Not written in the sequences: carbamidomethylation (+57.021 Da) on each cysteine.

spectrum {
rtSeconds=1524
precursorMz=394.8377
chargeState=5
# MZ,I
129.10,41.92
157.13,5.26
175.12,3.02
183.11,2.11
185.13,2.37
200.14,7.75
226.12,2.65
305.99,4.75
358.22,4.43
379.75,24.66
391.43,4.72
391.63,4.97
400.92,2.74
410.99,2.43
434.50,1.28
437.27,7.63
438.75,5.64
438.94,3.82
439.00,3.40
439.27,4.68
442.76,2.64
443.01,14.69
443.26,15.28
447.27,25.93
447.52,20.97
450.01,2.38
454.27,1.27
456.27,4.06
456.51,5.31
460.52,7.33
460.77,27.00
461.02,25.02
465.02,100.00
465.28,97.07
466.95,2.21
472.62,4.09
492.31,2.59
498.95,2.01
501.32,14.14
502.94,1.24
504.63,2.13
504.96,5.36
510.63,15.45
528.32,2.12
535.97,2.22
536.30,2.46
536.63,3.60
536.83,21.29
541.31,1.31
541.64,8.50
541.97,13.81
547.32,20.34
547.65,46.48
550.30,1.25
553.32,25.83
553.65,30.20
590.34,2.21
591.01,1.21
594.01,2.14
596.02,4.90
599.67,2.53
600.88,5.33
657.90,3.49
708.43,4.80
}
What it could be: {"LAKQNTNKAKDSLRKVR": "99%"}
Chemical formula: C83H152N30O25; Calculated mass: 1969.1545 Da; Precursor mass error: -1.2 ppm; Bond coverage: 11 of 16; Protein: Ribosome-recycling factor, mitochondrial (MRRF, Q96E11)
Annotation: 175.12 y1 +R, 379.75 y6++, 437.27 y7++ +D, 501.32 y8++ +K, 536.83 y9++ +A, 358.22 y9+++, 600.88 y10++ +K, 400.92 y10+++, 657.90 y11++ +N, 438.94 y11+++, 708.43 y12++ +T, 472.62 y12+++, 510.63 y13+++ +N, 553.32 y14+++ +Q, 596.02 y15+++ +K, 185.13 b2 +LA, 492.31 y8-H2O++, 528.32 y9-NH3++, 157.13 a2, 391.43 parent-NH3^5, 443.26 int(KAKD), 391.63 parent-NH3^5 13C, 439.27 y11+++ 13C, 553.65 y14+++ 13C

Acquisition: Sample species: Homo sapiens. Protease used: trypsin. Fragmentation mode: HCD.